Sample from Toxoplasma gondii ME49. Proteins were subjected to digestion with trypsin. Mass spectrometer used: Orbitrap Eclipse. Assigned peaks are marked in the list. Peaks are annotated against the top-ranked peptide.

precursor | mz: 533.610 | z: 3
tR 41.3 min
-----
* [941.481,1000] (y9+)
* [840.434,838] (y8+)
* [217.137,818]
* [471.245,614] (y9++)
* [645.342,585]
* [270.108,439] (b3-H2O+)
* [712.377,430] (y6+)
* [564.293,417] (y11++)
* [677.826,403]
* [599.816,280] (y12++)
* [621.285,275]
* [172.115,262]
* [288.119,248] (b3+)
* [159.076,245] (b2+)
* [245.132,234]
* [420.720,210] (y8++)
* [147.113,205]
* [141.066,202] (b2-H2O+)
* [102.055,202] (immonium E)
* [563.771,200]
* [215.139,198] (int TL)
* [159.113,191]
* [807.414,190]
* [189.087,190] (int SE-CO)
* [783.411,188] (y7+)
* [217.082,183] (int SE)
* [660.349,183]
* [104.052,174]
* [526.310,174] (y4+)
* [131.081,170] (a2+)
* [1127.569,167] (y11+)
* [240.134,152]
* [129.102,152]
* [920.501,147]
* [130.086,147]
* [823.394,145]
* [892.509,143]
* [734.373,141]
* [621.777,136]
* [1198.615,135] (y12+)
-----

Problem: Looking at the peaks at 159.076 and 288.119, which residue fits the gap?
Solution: Subtraction gives 129.043, which matches the residue mass of glutamate (E) (129.043).

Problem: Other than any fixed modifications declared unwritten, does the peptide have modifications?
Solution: No, there is none to report.

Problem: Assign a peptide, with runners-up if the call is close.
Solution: ASEIASVTGAGEHTLR [99%]